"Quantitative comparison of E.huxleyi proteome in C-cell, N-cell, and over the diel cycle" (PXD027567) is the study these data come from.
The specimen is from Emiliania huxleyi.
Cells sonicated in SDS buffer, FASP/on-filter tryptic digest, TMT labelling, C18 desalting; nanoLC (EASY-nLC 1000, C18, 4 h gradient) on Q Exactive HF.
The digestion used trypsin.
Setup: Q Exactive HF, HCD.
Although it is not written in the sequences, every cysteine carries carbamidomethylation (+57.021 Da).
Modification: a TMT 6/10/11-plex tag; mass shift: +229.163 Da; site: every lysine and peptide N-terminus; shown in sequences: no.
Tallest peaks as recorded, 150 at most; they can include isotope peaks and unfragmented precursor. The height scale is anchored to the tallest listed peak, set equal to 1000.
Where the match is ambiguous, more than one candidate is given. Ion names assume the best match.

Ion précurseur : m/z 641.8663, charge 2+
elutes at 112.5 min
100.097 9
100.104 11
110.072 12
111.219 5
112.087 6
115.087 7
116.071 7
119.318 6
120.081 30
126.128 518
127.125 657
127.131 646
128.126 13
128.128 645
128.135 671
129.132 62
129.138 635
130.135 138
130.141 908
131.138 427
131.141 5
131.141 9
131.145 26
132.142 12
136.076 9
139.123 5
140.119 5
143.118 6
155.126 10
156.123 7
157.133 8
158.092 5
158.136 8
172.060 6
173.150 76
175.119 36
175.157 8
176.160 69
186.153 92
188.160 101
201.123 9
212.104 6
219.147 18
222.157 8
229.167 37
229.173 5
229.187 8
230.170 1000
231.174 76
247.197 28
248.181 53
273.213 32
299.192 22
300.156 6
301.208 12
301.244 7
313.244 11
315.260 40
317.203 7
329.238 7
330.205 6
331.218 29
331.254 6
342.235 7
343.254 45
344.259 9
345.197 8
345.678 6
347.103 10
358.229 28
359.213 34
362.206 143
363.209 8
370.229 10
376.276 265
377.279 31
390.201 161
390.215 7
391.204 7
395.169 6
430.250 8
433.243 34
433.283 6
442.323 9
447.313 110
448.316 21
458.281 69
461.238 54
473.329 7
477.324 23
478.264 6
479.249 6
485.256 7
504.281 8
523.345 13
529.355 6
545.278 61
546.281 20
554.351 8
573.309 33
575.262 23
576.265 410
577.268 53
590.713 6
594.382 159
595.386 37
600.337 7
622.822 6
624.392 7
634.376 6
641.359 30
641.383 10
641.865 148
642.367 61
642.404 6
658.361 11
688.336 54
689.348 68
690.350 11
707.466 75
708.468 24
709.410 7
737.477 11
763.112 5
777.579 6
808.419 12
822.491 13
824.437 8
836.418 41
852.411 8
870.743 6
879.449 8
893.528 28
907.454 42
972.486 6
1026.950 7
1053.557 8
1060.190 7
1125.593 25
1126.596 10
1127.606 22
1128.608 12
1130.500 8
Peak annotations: immonium F (120.081); reporter ion (126.128); reporter ion (127.125); reporter ion (127.131); reporter ion (128.126); reporter ion (128.128); reporter ion (128.135); reporter ion (129.132); reporter ion (129.138); reporter ion (130.135); reporter ion (130.141); reporter ion (131.138); reporter ion (131.141); reporter ion (131.141); reporter ion (131.145); intact tag (230.170); intact tag 13C (231.174); internal-ADI (300.156); a1 (362.206); a1 13C (363.209); y1 (376.276); y1 13C (377.279); b1 (390.201); b1 13C (391.204); a2 (433.243); y2 (447.313); y2 13C (448.316); b2 (461.238); b3 (576.265); b3 13C (577.268); y3 (594.382); y3 13C (595.386); parent++ (641.865); parent++ 13C (642.367); b4 (689.348); b4 13C (690.350); y4 (707.466); y4 13C (708.468); a5 (808.419); y5 (822.491); b5 (836.418); y6 (893.528); b6 (907.454)
Assignment: CADIFAK
Match confidence: confident, 99%
Modified residues: only the fixed ones
Mass error: +1.8 ppm
Matched intensity: 84%
Bonds covered: 6 of 6
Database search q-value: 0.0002
Observed mass: 1281.718 Da